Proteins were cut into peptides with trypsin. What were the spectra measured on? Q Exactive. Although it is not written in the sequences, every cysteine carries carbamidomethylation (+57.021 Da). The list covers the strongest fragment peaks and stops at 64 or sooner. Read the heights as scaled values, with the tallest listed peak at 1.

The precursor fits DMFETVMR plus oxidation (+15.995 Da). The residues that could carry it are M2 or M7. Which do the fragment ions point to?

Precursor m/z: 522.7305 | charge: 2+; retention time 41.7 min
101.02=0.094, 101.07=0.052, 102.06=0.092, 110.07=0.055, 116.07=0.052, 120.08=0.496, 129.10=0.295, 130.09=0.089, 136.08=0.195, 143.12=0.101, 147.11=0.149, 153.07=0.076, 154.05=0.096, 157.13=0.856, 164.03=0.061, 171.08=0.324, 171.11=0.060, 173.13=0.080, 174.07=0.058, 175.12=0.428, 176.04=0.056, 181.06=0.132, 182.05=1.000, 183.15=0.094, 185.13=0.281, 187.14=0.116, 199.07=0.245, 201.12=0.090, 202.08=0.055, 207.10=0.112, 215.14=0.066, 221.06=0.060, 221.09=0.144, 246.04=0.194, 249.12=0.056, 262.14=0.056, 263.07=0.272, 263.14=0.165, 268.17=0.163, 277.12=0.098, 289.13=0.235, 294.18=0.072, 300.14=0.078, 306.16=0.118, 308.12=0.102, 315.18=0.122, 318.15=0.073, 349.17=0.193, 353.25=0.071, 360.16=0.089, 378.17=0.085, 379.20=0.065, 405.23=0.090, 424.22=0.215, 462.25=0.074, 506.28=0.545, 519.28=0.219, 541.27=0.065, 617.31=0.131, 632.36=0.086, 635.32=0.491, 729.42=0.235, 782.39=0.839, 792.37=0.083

Modification site M2, peptide DM(ox)FETVMR. The ions y4 at 506.28, y5 at 635.32 and y6 at 782.39 fit M2 and not M7.

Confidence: 99%
Interpreted peaks: 102.06 E immonium; 120.08 F immonium; 175.12 y1; 199.07 b2-CH4SO; 263.07 b2; 289.13 y2-NH3; 306.16 y2; 360.16 internal FET-H2O; 378.17 internal FET; 405.23 y3; 506.28 y4; 617.31 y5-H2O; 635.32 y5; 782.39 y6
Likely co-fragmented peptide: AIEPLGISDK (2+), giving 147.11 y1; 185.13 b2; 262.14 y2; 349.17 y3; 462.25 y4; 519.28 y5; 632.36 y6; 729.42 y7